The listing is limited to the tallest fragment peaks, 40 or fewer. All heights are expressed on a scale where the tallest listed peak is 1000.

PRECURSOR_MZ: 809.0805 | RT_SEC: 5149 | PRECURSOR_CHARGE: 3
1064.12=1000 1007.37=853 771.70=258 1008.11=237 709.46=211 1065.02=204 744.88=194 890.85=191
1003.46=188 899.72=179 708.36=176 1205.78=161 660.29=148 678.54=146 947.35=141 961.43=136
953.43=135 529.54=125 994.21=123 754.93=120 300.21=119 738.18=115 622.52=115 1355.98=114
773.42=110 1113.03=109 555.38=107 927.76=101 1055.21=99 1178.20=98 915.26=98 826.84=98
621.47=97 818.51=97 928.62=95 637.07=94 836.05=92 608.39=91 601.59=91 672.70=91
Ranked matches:
1. WLLSQQQADGSFQDLSPVIHR (probable, 90%)
Mods: none; Elemental formula: C108H165N31O33; Theoretical neutral mass: 2424.2186 Da; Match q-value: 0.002; From protein: Complement C4-B (C4B, P0C0L5); Residues: 1106-1126; Measured neutral mass: 2424.220 Da; Peptide ends: one end was not made by the enzyme
Marked peaks:
- y18^2+, 1007.37
- y14^2+, 771.70
- y19^3+, 709.46
- y16^2+, 899.72
- y6, 708.36
- y12^2+, 678.54
- b2, 300.21
- b10-H2O^2+, 555.38
- y5, 621.47

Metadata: Organism: Homo sapiens. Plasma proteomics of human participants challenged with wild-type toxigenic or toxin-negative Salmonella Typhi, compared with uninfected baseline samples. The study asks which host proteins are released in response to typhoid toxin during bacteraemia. Sample conditions: material: blood plasma, immunodepleted of 14 abundant proteins. Proteolysis was carried out with trypsin. Instrument = LTQ Orbitrap Elite; fragmentation = CID. MS2 resolution: low (0.5 m/z tolerance).